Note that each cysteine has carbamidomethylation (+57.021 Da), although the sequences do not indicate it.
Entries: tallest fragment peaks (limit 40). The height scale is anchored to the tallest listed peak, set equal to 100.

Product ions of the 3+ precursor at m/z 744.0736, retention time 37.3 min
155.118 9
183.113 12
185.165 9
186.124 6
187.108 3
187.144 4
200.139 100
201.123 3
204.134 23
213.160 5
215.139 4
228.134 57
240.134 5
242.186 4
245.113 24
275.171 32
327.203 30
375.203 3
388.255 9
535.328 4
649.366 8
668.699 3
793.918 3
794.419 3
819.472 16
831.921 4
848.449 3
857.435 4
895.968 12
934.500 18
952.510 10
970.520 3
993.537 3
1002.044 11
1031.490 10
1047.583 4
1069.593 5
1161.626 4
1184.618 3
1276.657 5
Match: NIVIKEEKDNLDGLNFIAGK
Confidence: firm
Mods: none
Elemental formula: C99H164N26O32
Intensity explained: 81%
Species: Acetivibrio thermocellus
Residues whose order the peaks leave open: N1-I2, E6-K8, G13-L14, G19-K20
Marked peaks:
204.134: y(2)
275.171: y(3)
388.255: y(4)
535.328: y(5)
649.366: y(6)
819.472: y(8)
934.500: y(9)
1047.583: y(10)
1161.626: y(11)
1276.657: y(12)
831.921: y(15)++
895.968: y(16)++
952.510: y(17)++
1002.044: y(18)++
228.134: b(2)
327.203: b(3)
1069.593: b(9)
848.449: b(15)++
186.124: y(2)-H2O
187.108: y(2)-NH3
993.537: y(18)-NH3++
200.139: a(2)
185.165: internal-IV-CO
213.160: internal-IV
242.186: internal-IK
375.203: internal-LNF

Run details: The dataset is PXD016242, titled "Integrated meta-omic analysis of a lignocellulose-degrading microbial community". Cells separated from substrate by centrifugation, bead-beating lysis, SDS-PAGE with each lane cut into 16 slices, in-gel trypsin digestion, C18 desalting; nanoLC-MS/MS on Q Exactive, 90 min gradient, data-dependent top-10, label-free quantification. Conditions of this sample: organism: SEM1b microbial consortium (Ruminiclostridium thermocellum, Coprothermobacter proteolyticus, Methanothermobacter thermautotrophicus and others); material: cells from culture; medium: spruce cellulose medium; time: 23 h. enzyme=trypsin. The spectra come from Q Exactive, and fragmentation was by HCD.